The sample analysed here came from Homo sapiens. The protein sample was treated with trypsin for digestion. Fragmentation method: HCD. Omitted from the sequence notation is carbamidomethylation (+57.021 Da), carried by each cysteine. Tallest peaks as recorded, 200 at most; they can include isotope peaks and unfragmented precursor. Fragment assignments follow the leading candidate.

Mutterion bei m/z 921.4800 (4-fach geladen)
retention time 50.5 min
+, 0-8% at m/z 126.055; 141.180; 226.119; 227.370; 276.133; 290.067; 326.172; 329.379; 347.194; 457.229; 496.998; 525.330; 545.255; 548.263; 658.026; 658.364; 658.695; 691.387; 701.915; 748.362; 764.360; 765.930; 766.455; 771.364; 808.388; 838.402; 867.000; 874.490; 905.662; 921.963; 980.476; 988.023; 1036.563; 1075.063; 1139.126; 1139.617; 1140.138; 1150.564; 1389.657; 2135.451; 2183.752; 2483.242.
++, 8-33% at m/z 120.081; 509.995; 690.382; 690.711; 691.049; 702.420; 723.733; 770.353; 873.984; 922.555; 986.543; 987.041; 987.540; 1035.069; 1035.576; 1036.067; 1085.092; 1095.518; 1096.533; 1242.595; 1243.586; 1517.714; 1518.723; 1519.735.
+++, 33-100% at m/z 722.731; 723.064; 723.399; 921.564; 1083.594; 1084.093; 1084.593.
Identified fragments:
y9++: 525.330
y12++ +PQQ: 701.915
y15++ +SEQ: 873.984
y17++ +PQ: 986.543
y17+++: 658.026
y18++ +P: 1035.069
y18+++: 690.382
y19++ +P: 1083.594
y19+++: 722.731
b5: 545.255
b7 +PQ: 770.353
b9 +PL: 980.476
b10 +D: 1095.518
b10++: 548.263
b11 +F: 1242.595
b12 +F: 1389.657
b13 +Q: 1517.714
y19-NH3++: 1075.063
y20-NH3++: 1139.126
internal-PQ: 226.119
internal-FQ: 276.133
internal-PLD: 326.172
internal-PLDFFQ: 748.362
imm(F): 120.081
y17+++ 13C: 658.364
y17+++ 13C2: 658.695
y18+++ 13C: 690.711
y18+++ 13C2: 691.049
y18+++ 13C3: 691.387
y19+++ 13C: 723.064
y19+++ 13C2: 723.399
y19+++ 13C3: 723.733
y15++ 13C: 874.490
y17++ 13C: 987.041
y17++ 13C2: 987.540
y18++ 13C: 1035.576
y19++ 13C: 1084.093
y19++ 13C2: 1084.593
y19++ 13C3: 1085.092
b13 13C: 1518.723
b13 13C2: 1519.735
First choice: [Gln->pyro-Glu]-QAPQHPQPLDFFQPPPQSEQPQQPQARPVLLR
Posterior probability: 90%
Mods: cyclisation to pyroglutamate on the N-terminus
Elemental formula: C167H252N48O47
Monoisotopic mass: 3681.8804 Da
From protein: Corticoliberin (CRH, P06850)
Position in protein: 36-67
Taxon: Homo sapiens
Order not fixed by the main ion series: Q1-H5, P6-Q7, P8-L9, P16-Q17, S18-Q20, P21-Q23, P24-R32